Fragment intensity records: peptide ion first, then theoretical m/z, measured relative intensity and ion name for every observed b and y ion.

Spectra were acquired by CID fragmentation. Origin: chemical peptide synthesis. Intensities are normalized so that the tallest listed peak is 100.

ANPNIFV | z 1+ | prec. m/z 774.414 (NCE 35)
265.155 3 y2
283.140 9 b3
378.239 8 y3
397.183 3 b4
492.282 6 y4
510.267 23 b5
589.334 10 y5
657.336 100 b6
703.377 20 y6

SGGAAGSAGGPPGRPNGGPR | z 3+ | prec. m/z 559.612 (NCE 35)
202.082 5 b3
273.119 9 b4
299.159 3 y6^2
344.156 16 b5
401.178 2 b6
488.210 4 b7
502.773 14 y10^2
531.284 14 y11^2
540.763 17 b14^2
595.313 20 y13^2
597.310 5 y6
616.269 2 b9
638.829 17 y14^2
667.340 100 y15^2
673.290 3 b10
702.858 66 y16^2
738.377 4 y17^2
766.887 5 y18^2

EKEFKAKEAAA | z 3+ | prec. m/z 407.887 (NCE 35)
387.187 60 b3
418.237 100 y8^2
566.803 40 b10^2

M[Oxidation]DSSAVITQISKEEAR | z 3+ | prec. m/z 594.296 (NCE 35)
246.156 15 y2
263.070 25 b2
350.102 6 b3
360.188 2 y6^2
375.199 2 y3
480.759 4 y8^2
504.241 4 y4
508.171 2 b5
531.283 19 y9^2
587.825 25 y10^2
637.359 25 y11^2
672.878 38 y12^2
716.394 40 y13^2
719.368 6 y6
720.323 4 b7
759.910 100 y14^2
768.367 4 b14^2
817.423 29 y15^2
832.452 2 y7

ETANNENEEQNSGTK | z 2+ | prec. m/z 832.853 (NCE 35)
305.182 26 y3
392.214 37 y4
416.178 6 b4
506.257 50 y5
530.221 4 b5
625.268 30 y11^2
634.315 44 y6
682.290 33 y12^2
717.808 98 y13^2
763.358 85 y7
768.332 33 y14^2
773.306 19 b7
892.401 50 y8
902.349 4 b8
1006.444 100 y9
1031.391 7 b9
1135.486 46 y10
1159.450 4 b10
1249.529 50 y11
1273.493 11 b11
1360.525 7 b12
1363.572 13 y12
1434.609 7 y13
1518.594 11 b14

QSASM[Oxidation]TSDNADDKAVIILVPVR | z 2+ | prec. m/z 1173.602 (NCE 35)
371.240 68 y3
470.309 32 y4
583.393 47 y5
611.898 11 y11^2
669.411 5 y12^2
696.477 63 y6
709.282 11 b7
761.951 21 y14^2
769.325 5 b15^2
809.561 47 y7
824.309 26 b8
825.867 16 b16^2
908.629 26 y8
913.505 16 y17^2
938.951 11 b18^2
979.666 37 y9
987.022 11 y18^2
988.486 16 b19^2
1009.389 21 b10
1030.538 16 y19^2
1066.057 16 y20^2
1107.761 100 y10
1109.573 63 y21^2
1124.416 53 b11
1222.788 100 y11
1239.443 26 b12
1337.815 11 y12
1408.852 5 y13
1522.895 74 y14
1537.643 16 b15
1637.922 11 y15
1650.728 11 b16
1724.954 11 y16
1763.812 11 b17
1975.964 21 b19

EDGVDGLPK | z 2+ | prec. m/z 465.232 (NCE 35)
147.113 3 y1
244.166 96 y2
245.077 10 b2
343.198 7 y7^2
357.250 6 y3
401.167 3 b4
414.271 36 y4
529.298 100 y5
628.366 3 y6
685.388 13 y7
686.299 7 b7

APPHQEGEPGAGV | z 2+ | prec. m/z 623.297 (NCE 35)
246.145 2 y3
303.166 2 y4
400.219 94 y5
403.209 2 b4
423.691 1 b8^2
472.217 6 b9^2
500.728 27 b10^2
529.262 11 y6
531.267 9 b5
536.246 46 b11^2
564.757 33 b12^2
586.283 7 y7
587.778 8 y12^2
660.310 7 b6
715.326 3 y8
717.331 4 b7
843.384 3 y9
846.374 100 b8
943.427 3 b9
1000.448 6 b10
1071.485 3 b11
1077.496 4 y11

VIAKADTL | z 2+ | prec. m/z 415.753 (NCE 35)
132.102 1 y1
213.160 29 b2
233.150 1 y2
284.197 2 b3
366.219 1 y7^2
547.309 3 y5
598.356 1 b6
618.346 100 y6
699.404 7 b7
731.430 4 y7

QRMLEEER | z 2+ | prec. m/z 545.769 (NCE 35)
175.119 27 y1
285.167 7 b2
304.162 100 y2
403.689 1 y6^2
416.207 3 b3
433.204 25 y3
458.713 2 b7^2
481.740 4 y7^2
529.292 11 b4
562.247 7 y4
658.334 28 b5
675.331 9 y5
787.377 90 b6
806.371 21 y6
916.419 29 b7

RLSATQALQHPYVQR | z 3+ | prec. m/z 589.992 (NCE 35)
175.119 1 y1
303.178 2 y2
331.685 9 y5^2
364.706 9 b7^2
400.214 10 y6^2
402.246 4 y3
421.248 3 b8^2
428.262 2 b4
464.243 2 y7^2
485.277 1 b9^2
520.785 4 y8^2
529.309 2 b5
553.807 40 b10^2
556.304 2 y9^2
565.309 7 y4
602.333 1 b11^2
657.368 8 b6
662.362 100 y5
683.865 5 b12^2
728.405 25 b7
733.399 10 b13^2
749.892 1 y13^2
797.428 11 b14^2
799.421 29 y6
806.434 5 y14^2
841.489 13 b8
927.480 8 y7
969.548 39 b9
1040.564 2 y8
1106.607 4 b10

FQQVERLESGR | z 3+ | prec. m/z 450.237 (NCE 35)
276.134 15 b2
319.172 2 y3
359.204 4 y6^2
394.706 4 b6^2
404.193 2 b3
423.725 6 y7^2
473.259 16 y8^2
515.769 2 b8^2
537.289 100 y9^2
601.318 7 y10^2

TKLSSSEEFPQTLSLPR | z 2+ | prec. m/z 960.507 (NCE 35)
272.172 2 y2
343.234 3 b3
385.256 3 y3
430.266 2 b4
472.288 16 y4
517.298 2 b5
585.372 7 y5
604.330 2 b6
686.420 7 y6
733.373 6 b7
789.394 1 y14^2
814.478 4 y7
845.936 3 y15^2
862.415 18 b8
873.451 2 b16^2
909.983 3 y16^2
911.531 100 y8
1009.484 37 b9
1058.599 40 y9
1106.536 2 b10
1187.642 23 y10
1234.595 5 b11
1316.684 14 y11
1335.643 5 b12
1403.717 12 y12
1448.727 10 b13
1490.749 11 y13
1535.759 3 b14
1577.781 19 y14
1648.843 10 b15
1690.865 11 y15